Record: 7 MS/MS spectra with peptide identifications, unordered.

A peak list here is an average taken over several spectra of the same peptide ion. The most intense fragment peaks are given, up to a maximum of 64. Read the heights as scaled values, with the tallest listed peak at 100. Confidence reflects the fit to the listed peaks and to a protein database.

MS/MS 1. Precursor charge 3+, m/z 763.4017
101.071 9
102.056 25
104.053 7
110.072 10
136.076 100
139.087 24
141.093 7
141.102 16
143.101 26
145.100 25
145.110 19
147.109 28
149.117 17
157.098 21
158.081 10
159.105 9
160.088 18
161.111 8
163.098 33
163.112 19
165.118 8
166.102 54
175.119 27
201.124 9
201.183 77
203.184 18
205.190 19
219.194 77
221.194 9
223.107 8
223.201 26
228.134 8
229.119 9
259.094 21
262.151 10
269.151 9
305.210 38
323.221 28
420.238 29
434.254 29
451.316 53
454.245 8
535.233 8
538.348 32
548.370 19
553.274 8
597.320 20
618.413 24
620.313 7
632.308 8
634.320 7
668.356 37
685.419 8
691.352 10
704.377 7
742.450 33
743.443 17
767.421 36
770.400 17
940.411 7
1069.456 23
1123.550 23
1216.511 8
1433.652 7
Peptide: [iTRAQ8plex]-EYAVGTESYELGFSK[iTRAQ8plex] - 99%
Monoisotopic mass: 2287.1834 Da
Taxon: Escherichia coli
Order taken from the database: G5-E10
Fragment assignments:
101.071 9 ?
102.056 25 imm E
104.053 7 ?
110.072 10 ?
136.076 100 imm Y
139.087 24 ?
141.093 7 ?
141.102 16 ?
143.101 26 ?
145.100 25 ?
145.110 19 ?
147.109 28 ?
149.117 17 ?
157.098 21 ?
158.081 10 ?
159.105 9 ?
160.088 18 ?
161.111 8 ?
163.098 33 ?
163.112 19 ?
165.118 8 ?
166.102 54 ?
175.119 27 ?
201.124 9 ?
201.183 77 ?
203.184 18 ?
205.190 19 ?
219.194 77 ?
221.194 9 ?
223.107 8 ?
223.201 26 ?
228.134 8 internal AVG
229.119 9 ?
259.094 21 ?
262.151 10 ?
269.151 9 ?
305.210 38 tag ion
323.221 28 ?
420.238 29 ?
434.254 29 b1
451.316 53 y1
454.245 8 ?
535.233 8 ?
538.348 32 y2
548.370 19 ?
553.274 8 ?
597.320 20 b2
618.413 24 ?
620.313 7 ?
632.308 8 ?
634.320 7 ?
668.356 37 b3
685.419 8 y3
691.352 10 ?
704.377 7 ?
742.450 33 y4
743.443 17 y4 13C
767.421 36 b4
770.400 17 ?
940.411 7 ?
1069.456 23 ?
1123.550 23 b8-H2O
1216.511 8 ?
1433.652 7 b10

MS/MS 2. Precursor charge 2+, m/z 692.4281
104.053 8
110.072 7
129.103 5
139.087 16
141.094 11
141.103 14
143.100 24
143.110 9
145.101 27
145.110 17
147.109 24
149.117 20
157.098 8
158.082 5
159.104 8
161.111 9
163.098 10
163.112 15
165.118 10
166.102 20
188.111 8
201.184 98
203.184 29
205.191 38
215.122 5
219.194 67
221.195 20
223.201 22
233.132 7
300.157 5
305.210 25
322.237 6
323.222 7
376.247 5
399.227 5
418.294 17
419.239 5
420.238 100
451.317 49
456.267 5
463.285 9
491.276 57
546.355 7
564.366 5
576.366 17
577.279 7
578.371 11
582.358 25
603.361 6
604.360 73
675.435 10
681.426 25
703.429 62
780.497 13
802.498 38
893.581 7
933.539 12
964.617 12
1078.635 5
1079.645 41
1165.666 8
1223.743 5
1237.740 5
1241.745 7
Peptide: [iTRAQ8plex]-DALVVMK[iTRAQ8plex] - 99%
Monoisotopic mass: 1382.8417 Da
Taxon: Escherichia coli
Order taken from the database: none
Fragment assignments:
104.053 8 imm M
110.072 7 ?
129.103 5 ?
139.087 16 ?
141.094 11 ?
141.103 14 ?
143.100 24 ?
143.110 9 ?
145.101 27 ?
145.110 17 ?
147.109 24 ?
149.117 20 ?
157.098 8 ?
158.082 5 ?
159.104 8 ?
161.111 9 ?
163.098 10 ?
163.112 15 ?
165.118 10 ?
166.102 20 ?
188.111 8 ?
201.184 98 ?
203.184 29 ?
205.191 38 ?
215.122 5 ?
219.194 67 ?
221.195 20 ?
223.201 22 ?
233.132 7 ?
300.157 5 ?
305.210 25 tag ion
322.237 6 ?
323.222 7 ?
376.247 5 ?
399.227 5 ?
418.294 17 ?
419.239 5 ?
420.238 100 b1
451.317 49 y1
456.267 5 ?
463.285 9 a2
491.276 57 b2
546.355 7 ?
564.366 5 ?
576.366 17 a3
577.279 7 ?
578.371 11 ?
582.358 25 y2
603.361 6 ?
604.360 73 b3
675.435 10 a4
681.426 25 y3
703.429 62 b4
780.497 13 y4
802.498 38 b5
893.581 7 y5
933.539 12 b6
964.617 12 y6
1078.635 5 ?
1079.645 41 ?
1165.666 8 ?
1223.743 5 ?
1237.740 5 ?
1241.745 7 ?

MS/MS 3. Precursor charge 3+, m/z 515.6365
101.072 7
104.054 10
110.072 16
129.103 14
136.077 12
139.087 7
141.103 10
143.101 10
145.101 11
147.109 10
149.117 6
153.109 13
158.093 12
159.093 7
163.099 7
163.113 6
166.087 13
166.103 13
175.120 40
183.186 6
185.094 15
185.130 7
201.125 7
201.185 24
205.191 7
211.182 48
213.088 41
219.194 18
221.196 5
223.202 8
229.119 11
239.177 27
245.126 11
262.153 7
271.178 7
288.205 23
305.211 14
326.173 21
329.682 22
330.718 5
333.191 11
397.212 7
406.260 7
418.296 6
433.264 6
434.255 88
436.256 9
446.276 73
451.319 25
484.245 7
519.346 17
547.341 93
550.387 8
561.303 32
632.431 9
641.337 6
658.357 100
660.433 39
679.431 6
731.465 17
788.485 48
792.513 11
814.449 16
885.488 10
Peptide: [iTRAQ8plex]-ELLAGVPDLASR - 99%
Monoisotopic mass: 1543.8877 Da
Taxon: Escherichia coli
Order taken from the database: none
Fragment assignments:
101.072 7 ?
104.054 10 ?
110.072 16 ?
129.103 14 ?
136.077 12 ?
139.087 7 ?
141.103 10 ?
143.101 10 ?
145.101 11 ?
147.109 10 ?
149.117 6 ?
153.109 13 ?
158.093 12 y1-NH3
159.093 7 ?
163.099 7 ?
163.113 6 ?
166.087 13 ?
166.103 13 ?
175.120 40 y1
183.186 6 ?
185.094 15 internal PD-CO
185.130 7 internal LA
201.125 7 internal DL-CO
201.185 24 ?
205.191 7 ?
211.182 48 ?
213.088 41 internal PD
219.194 18 ?
221.196 5 ?
223.202 8 ?
229.119 11 internal DL
239.177 27 ?
245.126 11 y2-NH3
262.153 7 y2
271.178 7 ?
288.205 23 ?
305.211 14 tag ion
326.173 21 internal PDL
329.682 22 y6^2
330.718 5 ?
333.191 11 y3
397.212 7 internal PDLA
406.260 7 a1
418.296 6 ?
433.264 6 ?
434.255 88 b1
436.256 9 ?
446.276 73 y4
451.319 25 ?
484.245 7 internal PDLAS
519.346 17 a2
547.341 93 b2
550.387 8 ?
561.303 32 y5
632.431 9 a3
641.337 6 ?
658.357 100 y6
660.433 39 b3
679.431 6 ?
731.465 17 b4
788.485 48 b5
792.513 11 ?
814.449 16 y8
885.488 10 y9

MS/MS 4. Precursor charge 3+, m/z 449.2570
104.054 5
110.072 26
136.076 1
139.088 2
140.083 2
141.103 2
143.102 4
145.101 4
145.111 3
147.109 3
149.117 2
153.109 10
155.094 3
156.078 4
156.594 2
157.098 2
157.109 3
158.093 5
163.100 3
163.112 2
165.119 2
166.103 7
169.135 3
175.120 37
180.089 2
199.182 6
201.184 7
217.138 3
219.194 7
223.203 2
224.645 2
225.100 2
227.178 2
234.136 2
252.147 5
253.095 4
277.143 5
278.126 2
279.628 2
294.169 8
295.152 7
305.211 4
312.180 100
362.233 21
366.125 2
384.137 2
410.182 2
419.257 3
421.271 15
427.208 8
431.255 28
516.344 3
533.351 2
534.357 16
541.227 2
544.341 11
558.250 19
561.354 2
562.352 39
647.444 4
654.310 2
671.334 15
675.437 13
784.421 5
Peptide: [iTRAQ8plex]-GSLLIMDHR - 99%
Monoisotopic mass: 1344.7491 Da
Taxon: Escherichia coli
Order taken from the database: S2-L3
Fragment assignments:
104.054 5 imm M
110.072 26 imm H
136.076 1 ?
139.088 2 ?
140.083 2 ?
141.103 2 ?
143.102 4 ?
145.101 4 ?
145.111 3 ?
147.109 3 ?
149.117 2 ?
153.109 10 ?
155.094 3 ?
156.078 4 ?
156.594 2 y2^2
157.098 2 ?
157.109 3 y1-H2O
158.093 5 y1-NH3
163.100 3 ?
163.112 2 ?
165.119 2 ?
166.103 7 ?
169.135 3 ?
175.120 37 y1
180.089 2 ?
199.182 6 internal LL-CO
201.184 7 ?
217.138 3 ?
219.194 7 ?
223.203 2 ?
224.645 2 ?
225.100 2 internal DH-CO
227.178 2 internal LL
234.136 2 ?
252.147 5 ?
253.095 4 internal DH
277.143 5 ?
278.126 2 ?
279.628 2 y4^2
294.169 8 y2-H2O
295.152 7 y2-NH3
305.211 4 tag ion
312.180 100 y2
362.233 21 b1
366.125 2 ?
384.137 2 internal MDH
410.182 2 y3-NH3
419.257 3 ?
421.271 15 a2
427.208 8 y3
431.255 28 b2-H2O
516.344 3 ?
533.351 2 ?
534.357 16 a3
541.227 2 y4-NH3
544.341 11 b3-H2O
558.250 19 y4
561.354 2 ?
562.352 39 b3
647.444 4 a4
654.310 2 y5-NH3
671.334 15 y5
675.437 13 b4
784.421 5 y6

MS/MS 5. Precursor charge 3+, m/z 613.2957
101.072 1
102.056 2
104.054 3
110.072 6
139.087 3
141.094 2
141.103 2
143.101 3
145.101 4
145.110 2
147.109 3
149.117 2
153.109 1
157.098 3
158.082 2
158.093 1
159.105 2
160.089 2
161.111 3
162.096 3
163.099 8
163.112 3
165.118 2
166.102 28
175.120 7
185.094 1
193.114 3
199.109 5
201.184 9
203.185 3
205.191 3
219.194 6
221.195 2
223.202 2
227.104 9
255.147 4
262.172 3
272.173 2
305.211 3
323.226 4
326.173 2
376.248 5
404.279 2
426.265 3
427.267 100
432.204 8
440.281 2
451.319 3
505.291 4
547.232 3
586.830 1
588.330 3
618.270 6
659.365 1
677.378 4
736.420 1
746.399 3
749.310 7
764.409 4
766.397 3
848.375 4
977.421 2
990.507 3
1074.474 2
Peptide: [iTRAQ8plex]-AETASPEVMADC[Carbamidomethyl]PR - 99%
Monoisotopic mass: 1836.8653 Da
Taxon: Escherichia coli
Order taken from the database: T3-A4
Fragment assignments:
101.072 1 ?
102.056 2 imm E
104.054 3 imm M
110.072 6 ?
139.087 3 ?
141.094 2 ?
141.103 2 ?
143.101 3 ?
145.101 4 ?
145.110 2 ?
147.109 3 ?
149.117 2 ?
153.109 1 ?
157.098 3 ?
158.082 2 ?
158.093 1 y1-NH3
159.105 2 ?
160.089 2 ?
161.111 3 ?
162.096 3 ?
163.099 8 ?
163.112 3 ?
165.118 2 ?
166.102 28 ?
175.120 7 y1
185.094 1 ?
193.114 3 ?
199.109 5 ?
201.184 9 ?
203.185 3 ?
205.191 3 ?
219.194 6 ?
221.195 2 ?
223.202 2 ?
227.104 9 ?
255.147 4 y2-NH3
262.172 3 ?
272.173 2 y2
305.211 3 tag ion
323.226 4 ?
326.173 2 internal PEV
376.248 5 b1
404.279 2 ?
426.265 3 ?
427.267 100 ?
432.204 8 y3
440.281 2 ?
451.319 3 ?
505.291 4 b2
547.232 3 y4
586.830 1 ?
588.330 3 b3-H2O
618.270 6 y5
659.365 1 b4-H2O
677.378 4 b4
736.420 1 a5
746.399 3 b5-H2O
749.310 7 y6
764.409 4 b5
766.397 3 ?
848.375 4 y7
977.421 2 y8
990.507 3 b7
1074.474 2 y9

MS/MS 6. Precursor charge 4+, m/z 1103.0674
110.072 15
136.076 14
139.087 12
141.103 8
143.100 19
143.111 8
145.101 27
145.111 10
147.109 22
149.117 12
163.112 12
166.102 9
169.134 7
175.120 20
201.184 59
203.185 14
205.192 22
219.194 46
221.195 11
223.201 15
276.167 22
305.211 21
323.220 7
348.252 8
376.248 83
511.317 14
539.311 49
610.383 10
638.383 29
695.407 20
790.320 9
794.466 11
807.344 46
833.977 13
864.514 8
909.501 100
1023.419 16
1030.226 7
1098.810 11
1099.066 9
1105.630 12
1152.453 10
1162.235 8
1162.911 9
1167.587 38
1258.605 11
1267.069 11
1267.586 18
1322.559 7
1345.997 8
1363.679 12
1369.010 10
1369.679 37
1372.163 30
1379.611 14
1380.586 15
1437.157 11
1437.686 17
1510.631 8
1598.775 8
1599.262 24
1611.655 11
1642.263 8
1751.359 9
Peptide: [iTRAQ8plex]-AYVGVDPVK[iTRAQ8plex]EPIPVRPTAHYTMGGIETDQNC[Carbamidomethyl]ETR - 99%
Monoisotopic mass: 4408.2405 Da
Taxon: Escherichia coli
Order taken from the database: P7-V8, K9-E10, P11-I12, P13-Y20, G24-I25, T27-D28, Q29-E32
Fragment assignments:
110.072 15 imm H
136.076 14 imm Y
139.087 12 ?
141.103 8 ?
143.100 19 ?
143.111 8 ?
145.101 27 ?
145.111 10 ?
147.109 22 ?
149.117 12 ?
163.112 12 ?
166.102 9 ?
169.134 7 ?
175.120 20 y1
201.184 59 ?
203.185 14 ?
205.192 22 ?
219.194 46 ?
221.195 11 ?
223.201 15 ?
276.167 22 y2
305.211 21 tag ion
323.220 7 ?
348.252 8 a1
376.248 83 b1
511.317 14 a2
539.311 49 b2
610.383 10 a3
638.383 29 b3
695.407 20 b4
790.320 9 y6-NH3
794.466 11 b5
807.344 46 y6
833.977 13 b10^2
864.514 8 ?
909.501 100 b6
1023.419 16 y8
1030.226 7 ?
1098.810 11 prec-NH3^4
1099.066 9 prec-NH3^4 13C
1105.630 12 b8
1152.453 10 y9
1162.235 8 ?
1162.911 9 ?
1167.587 38 y28^3
1258.605 11 y22-NH3^2
1267.069 11 y22^2
1267.586 18 y22^2 13C
1322.559 7 y11
1345.997 8 ?
1363.679 12 y24-NH3^2
1369.010 10 ?
1369.679 37 ?
1372.163 30 y24^2
1379.611 14 y12
1380.586 15 ?
1437.157 11 ?
1437.686 17 ?
1510.631 8 y13
1598.775 8 ?
1599.262 24 ?
1611.655 11 y14
1642.263 8 ?
1751.359 9 ?

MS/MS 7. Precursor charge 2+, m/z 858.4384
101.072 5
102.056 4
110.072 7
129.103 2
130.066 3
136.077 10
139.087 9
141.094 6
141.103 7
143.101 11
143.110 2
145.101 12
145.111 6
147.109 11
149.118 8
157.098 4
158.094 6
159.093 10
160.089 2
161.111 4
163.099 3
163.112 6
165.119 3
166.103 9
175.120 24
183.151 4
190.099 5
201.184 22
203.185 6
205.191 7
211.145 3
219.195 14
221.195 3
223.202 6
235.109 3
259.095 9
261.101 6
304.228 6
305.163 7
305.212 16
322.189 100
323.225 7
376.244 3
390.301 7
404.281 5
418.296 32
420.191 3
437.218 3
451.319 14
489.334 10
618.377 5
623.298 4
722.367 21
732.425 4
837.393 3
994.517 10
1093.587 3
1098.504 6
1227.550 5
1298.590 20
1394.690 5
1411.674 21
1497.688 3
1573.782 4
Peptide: [iTRAQ8plex]-IAENFDVWDFR - 99%
Monoisotopic mass: 1714.8622 Da
Taxon: Escherichia coli
Order taken from the database: none
Fragment assignments:
101.072 5 ?
102.056 4 imm E
110.072 7 ?
129.103 2 ?
130.066 3 ?
136.077 10 ?
139.087 9 ?
141.094 6 ?
141.103 7 ?
143.101 11 ?
143.110 2 ?
145.101 12 ?
145.111 6 ?
147.109 11 ?
149.118 8 ?
157.098 4 ?
158.094 6 y1-NH3
159.093 10 imm W
160.089 2 ?
161.111 4 ?
163.099 3 ?
163.112 6 ?
165.119 3 ?
166.103 9 ?
175.120 24 y1
183.151 4 ?
190.099 5 ?
201.184 22 ?
203.185 6 ?
205.191 7 ?
211.145 3 ?
219.195 14 ?
221.195 3 ?
223.202 6 ?
235.109 3 ?
259.095 9 ?
261.101 6 ?
304.228 6 ?
305.163 7 y2-NH3
305.212 16 tag ion
322.189 100 y2
323.225 7 ?
376.244 3 ?
390.301 7 a1
404.281 5 ?
418.296 32 b1
420.191 3 y3-NH3
437.218 3 y3
451.319 14 ?
489.334 10 b2
618.377 5 b3
623.298 4 y4
722.367 21 y5
732.425 4 b4
837.393 3 y6
994.517 10 b6
1093.587 3 b7
1098.504 6 y8
1227.550 5 y9
1298.590 20 y10
1394.690 5 b9
1411.674 21 ?
1497.688 3 ?
1573.782 4 ?

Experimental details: Sample: Escherichia coli. Fragmentation: HCD.